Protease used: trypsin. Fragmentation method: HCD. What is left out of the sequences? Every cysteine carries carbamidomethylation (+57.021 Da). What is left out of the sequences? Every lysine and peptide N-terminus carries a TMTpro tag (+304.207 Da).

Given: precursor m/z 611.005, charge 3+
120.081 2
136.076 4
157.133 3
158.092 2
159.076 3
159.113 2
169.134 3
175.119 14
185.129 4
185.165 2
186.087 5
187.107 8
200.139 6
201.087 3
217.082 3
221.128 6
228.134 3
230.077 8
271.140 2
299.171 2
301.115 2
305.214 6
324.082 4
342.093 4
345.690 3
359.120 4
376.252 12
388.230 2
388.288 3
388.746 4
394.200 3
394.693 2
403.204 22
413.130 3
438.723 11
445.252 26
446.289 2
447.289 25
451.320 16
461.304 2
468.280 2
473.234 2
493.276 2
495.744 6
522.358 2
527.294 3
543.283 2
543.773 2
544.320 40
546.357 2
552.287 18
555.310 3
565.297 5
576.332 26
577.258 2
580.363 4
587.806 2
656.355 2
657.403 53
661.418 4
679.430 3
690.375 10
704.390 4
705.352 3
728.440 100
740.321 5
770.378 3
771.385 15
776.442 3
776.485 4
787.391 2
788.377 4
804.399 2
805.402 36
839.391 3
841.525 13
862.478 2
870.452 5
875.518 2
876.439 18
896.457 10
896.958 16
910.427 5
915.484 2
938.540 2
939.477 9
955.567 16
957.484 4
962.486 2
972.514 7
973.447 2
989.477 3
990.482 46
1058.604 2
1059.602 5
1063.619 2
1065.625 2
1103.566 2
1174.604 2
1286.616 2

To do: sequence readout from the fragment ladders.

Taking the precursor at m/z 611.005 with its charge of 3+, we get a neutral mass of 1829.993 Da.

y ladder (C-terminus first), start = water + proton (19.018):
y1 175.119: +156.101 = R
y3 388.230: +213.111 = a mass that would fit G + R, or N + V
y4 445.252: +57.022 = G
y5 544.320: +99.068 = V
y6 657.403: +113.083 = L/I
y7 728.440: +71.037 = A
y8 841.525: +113.085 = L/I
y9 955.567: +114.042 = N
Last y -> MH+ (whole peptide): 875.43 = an open gap

The b ions, taken from the N-terminus, build up from a proton (1.007):
b1 376.252: +375.245 = A with the terminal +304.21
b2 447.289: +71.037 = A
b3 576.332: +129.043 = E
b4 690.375: +114.043 = N
b5 805.402: +115.027 = D
b6 876.439: +71.037 = A
b7 990.482: +114.043 = N
b8 1103.566: +113.084 = L/I
b9 1174.604: +71.038 = A

Reading, N- to C-terminus: AAENDANLALVG[gap 213.111]R (unresolved stretches are given as masses). I and L are not distinguished.

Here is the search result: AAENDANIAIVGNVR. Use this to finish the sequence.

213.111 Da is NV, whose residues add up to 213.111.
Total: 1829.992 Da calculated, 1829.993 Da from the precursor.

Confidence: near certain
Annotated peaks: 728.440 -> y7, 657.403 -> y6, 990.482 -> b7, 544.320 -> y5, 805.402 -> b5, 576.332 -> b3, 445.252 -> y4, 447.289 -> b2, 876.439 -> b6, 955.567 -> y9, 175.119 -> y1, 841.525 -> y8, 376.252 -> b1, 690.375 -> b4, 230.077 -> internal ND, 305.214 -> tag ion, 200.139 -> internal NI-CO, 186.087 -> internal AN, 359.120 -> internal END, 788.377 -> b5-NH3, 185.129 -> internal IA, 157.133 -> internal IA-CO, 527.294 -> y5-NH3, 228.134 -> internal NI, 201.087 -> internal AE, 158.092 -> y1-NH3, 962.486 -> a7, 301.115 -> internal NDA, 938.540 -> y9-NH3, 388.230 -> y3, 1103.566 -> b8, 299.171 -> internal ANI, 787.391 -> b5-H2O, 1174.604 -> b9, 271.140 -> internal VGN, 973.447 -> b7-NH3